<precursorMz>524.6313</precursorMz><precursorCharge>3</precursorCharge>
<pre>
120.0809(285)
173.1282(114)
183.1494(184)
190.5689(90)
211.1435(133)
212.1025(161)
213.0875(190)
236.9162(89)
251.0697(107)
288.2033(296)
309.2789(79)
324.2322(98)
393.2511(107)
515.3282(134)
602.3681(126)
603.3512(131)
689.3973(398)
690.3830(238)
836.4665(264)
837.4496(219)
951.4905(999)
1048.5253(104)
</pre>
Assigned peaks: 288.2033 = y2, 515.3282 = y4, 602.3681 = y5, 689.3973 = y6, 836.4665 = y7, 951.4905 = y8, 1048.5253 = y9, 393.2511 = b4-18, 173.1282 = a2, 183.1494 = int(LP-28), 211.1435 = int(LP), 213.0875 = int(PN[Deamidated]), 120.0809 = Imm-F
First choice: ISLPLPN[Deamidated]FSSLNLR (prob. 35%); alternatively ISLPLPNFSSLN[Deamidated]LR (prob. 5%)

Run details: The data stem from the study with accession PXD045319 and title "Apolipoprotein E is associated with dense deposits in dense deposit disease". The sample is from Homo sapiens. Experimental condition: material: laser-microdissected glomeruli (FFPE kidney biopsy). The digesting enzyme was trypsin.